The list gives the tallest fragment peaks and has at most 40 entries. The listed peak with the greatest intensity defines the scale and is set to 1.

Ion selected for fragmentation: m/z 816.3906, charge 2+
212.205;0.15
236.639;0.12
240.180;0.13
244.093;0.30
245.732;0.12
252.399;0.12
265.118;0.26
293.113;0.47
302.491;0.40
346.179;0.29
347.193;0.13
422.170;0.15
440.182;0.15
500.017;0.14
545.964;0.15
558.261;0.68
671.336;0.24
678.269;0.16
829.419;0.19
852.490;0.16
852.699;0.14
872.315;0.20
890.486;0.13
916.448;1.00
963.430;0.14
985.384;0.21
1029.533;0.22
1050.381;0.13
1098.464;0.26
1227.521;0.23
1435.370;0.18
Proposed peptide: EYFYISSAIPDNGR - very strong
Mods: none | Chemical formula: C74H106N18O24 | Error: +2.4 ppm | Bonds covered: 8 of 13 | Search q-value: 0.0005 | Source protein: Ephrin-A5 (EFNA5, P52803) | Observed mass: 1630.767 Da | Stretches of unproven order: E1-Y2, S7-A8, P10-D11, N12-R14
Ion assignments: 265.118 a2, 293.113 b2, 346.179 y3, 422.170 b3-H2O, 440.182 b3, 558.261 y5, 671.336 y6, 829.419 y8, 916.448 y9, 1029.533 y10

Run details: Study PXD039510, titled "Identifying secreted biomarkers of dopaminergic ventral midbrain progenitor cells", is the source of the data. The sample was taken from Homo sapiens. Experimental condition: method: label-free LC-MS/MS, Q Exactive HF-X. Digestion was done with trypsin. The experiment used HCD for fragmentation.